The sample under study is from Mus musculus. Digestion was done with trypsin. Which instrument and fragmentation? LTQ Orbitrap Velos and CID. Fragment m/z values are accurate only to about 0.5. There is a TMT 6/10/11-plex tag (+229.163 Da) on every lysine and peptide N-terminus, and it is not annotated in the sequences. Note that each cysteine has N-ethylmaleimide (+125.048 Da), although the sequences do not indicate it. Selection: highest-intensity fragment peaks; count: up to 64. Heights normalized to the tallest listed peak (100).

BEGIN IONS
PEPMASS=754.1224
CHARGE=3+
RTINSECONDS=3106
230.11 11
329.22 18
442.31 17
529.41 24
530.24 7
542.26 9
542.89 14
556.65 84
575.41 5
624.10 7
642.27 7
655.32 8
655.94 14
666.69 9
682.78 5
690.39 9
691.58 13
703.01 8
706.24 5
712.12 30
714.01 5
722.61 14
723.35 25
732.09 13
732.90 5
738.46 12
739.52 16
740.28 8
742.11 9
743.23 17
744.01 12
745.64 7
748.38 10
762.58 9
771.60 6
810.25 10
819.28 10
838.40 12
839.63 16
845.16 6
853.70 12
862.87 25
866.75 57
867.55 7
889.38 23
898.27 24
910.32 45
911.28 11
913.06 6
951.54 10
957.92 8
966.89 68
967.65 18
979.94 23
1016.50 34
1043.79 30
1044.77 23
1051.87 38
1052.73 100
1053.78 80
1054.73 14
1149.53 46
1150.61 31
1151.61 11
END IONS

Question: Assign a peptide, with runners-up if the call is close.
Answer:
1) VLSPQKPTITLSAYQR | firm, 99%

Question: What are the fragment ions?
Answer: 838.40: y7, 951.54: y8, 1052.73: y9, 1149.53: y10, 575.41: y10(2+), 866.75: y13(2+), 910.32: y14(2+), 966.89: y15(2+), 329.22: b1, 442.31: b2, 529.41: b3, 556.65: b6(2+), 655.32: b8(2+), 712.12: b9(2+), 762.58: b10(2+), 819.28: b11(2+), 862.87: b12(2+), 898.27: b13(2+), 979.94: b14(2+), 1043.79: b15(2+), 703.01: b9-H2O(2+), 810.25: b11-H2O(2+), 853.70: b12-H2O(2+), 748.38: p-H2O(3+), 530.24: b3 iso1, 1053.78: y9 iso1, 1150.61: y10 iso1

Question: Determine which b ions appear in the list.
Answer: b1, b2, b3, b6, b8, b9, b10, b11, b12, b13, b14 and b15.

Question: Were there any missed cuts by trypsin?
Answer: None were missed.

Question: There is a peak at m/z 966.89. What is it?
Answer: The peak at m/z 966.89 is the ion y15(2+), which here means the last 15 residues (LSPQKPTITLSAYQR), charge 2+.